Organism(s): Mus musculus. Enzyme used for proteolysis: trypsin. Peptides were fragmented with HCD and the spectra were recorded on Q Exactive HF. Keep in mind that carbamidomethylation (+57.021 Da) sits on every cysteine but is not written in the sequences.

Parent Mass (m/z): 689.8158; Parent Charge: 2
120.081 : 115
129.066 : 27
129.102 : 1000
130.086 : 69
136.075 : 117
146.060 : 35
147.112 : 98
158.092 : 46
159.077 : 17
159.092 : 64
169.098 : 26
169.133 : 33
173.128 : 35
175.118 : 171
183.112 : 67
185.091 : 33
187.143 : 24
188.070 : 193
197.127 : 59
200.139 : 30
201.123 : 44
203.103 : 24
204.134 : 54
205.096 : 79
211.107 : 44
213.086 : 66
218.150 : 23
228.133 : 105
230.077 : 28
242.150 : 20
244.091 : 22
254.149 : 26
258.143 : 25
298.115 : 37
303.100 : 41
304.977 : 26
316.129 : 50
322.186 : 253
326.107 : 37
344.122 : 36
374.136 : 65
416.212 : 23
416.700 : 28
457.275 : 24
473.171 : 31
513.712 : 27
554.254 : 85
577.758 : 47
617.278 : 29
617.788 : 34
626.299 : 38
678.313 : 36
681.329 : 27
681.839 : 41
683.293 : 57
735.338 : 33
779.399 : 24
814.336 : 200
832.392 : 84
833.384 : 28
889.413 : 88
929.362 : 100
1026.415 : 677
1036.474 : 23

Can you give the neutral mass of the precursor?
It comes to 1377.617 Da, via (m/z − 1.00728) × 2.

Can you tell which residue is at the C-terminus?
Arginine (R).

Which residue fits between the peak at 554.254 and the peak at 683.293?
Taking the difference yields 129.039, in agreement with glutamate (E), residue mass 129.043.

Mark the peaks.
136.075 imm. Y
158.092 y(1)-NH3
175.118 y(1)
197.127 a(2)
473.171 int. PDME
513.712 y(8)^2
554.254 y(4)
577.758 y(9)^2
683.293 y(5)
814.336 y(6)
929.362 y(7)
1026.415 y(8)

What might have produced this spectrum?
[Gln->pyro-Glu]-QIKPDMESYER
Confidence: almost certain
Not ruled out: none